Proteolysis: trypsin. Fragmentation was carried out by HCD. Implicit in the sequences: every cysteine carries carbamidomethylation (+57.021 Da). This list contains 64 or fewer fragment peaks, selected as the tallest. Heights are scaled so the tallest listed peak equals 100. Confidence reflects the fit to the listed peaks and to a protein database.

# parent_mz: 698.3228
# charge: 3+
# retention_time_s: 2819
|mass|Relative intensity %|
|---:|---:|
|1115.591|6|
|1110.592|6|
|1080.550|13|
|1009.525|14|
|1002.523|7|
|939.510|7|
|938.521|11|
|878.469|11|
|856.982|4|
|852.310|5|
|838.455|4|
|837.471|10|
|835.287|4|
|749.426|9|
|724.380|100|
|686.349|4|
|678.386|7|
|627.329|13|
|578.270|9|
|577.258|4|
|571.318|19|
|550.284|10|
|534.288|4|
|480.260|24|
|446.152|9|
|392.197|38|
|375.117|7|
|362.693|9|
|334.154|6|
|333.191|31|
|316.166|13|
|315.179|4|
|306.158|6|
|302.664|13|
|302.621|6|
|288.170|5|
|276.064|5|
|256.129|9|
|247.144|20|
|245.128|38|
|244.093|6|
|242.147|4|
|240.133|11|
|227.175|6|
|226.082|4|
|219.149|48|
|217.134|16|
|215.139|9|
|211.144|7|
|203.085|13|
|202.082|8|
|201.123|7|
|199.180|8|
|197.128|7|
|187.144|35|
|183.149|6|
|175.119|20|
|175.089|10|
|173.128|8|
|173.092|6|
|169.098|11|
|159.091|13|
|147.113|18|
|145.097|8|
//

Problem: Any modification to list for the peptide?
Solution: None.

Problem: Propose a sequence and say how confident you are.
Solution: VFSNEDCMTATIPFFWK 99%

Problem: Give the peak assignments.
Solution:
  145.097 internal TA-CO
  147.113 y1+
  159.091 immonium W
  173.092 internal TA
  183.149 internal IP-CO
  187.144 internal TI-CO
  197.128 internal TI-H2O
  202.082 internal SN
  211.144 internal IP
  215.139 internal TI
  217.134 internal PF-CO
  219.149 a2+
  226.082 internal NE-H2O
  244.093 internal NE
  245.128 internal PF
  247.144 b2+
  276.064 internal DC
  306.158 internal FW-CO
  315.179 y2-H2O+
  316.166 b3-H2O+
  333.191 y2+
  334.154 internal FW
  362.693 y5++
  392.197 internal PFF
  446.152 internal SNED
  480.260 y3+
  577.258 b5+
  627.329 y4+
  724.380 y5+
  835.287 b7-NH3+
  837.471 y6+
  852.310 b7+
  938.521 y7+
  1110.592 y9+

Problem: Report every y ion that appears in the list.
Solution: y1, y2, y3, y4, y5, y6, y7 and y9.

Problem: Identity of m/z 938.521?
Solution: Ion y7+ is the peak at m/z 938.521: the last 7 residues (TIPFFWK), charge 1+.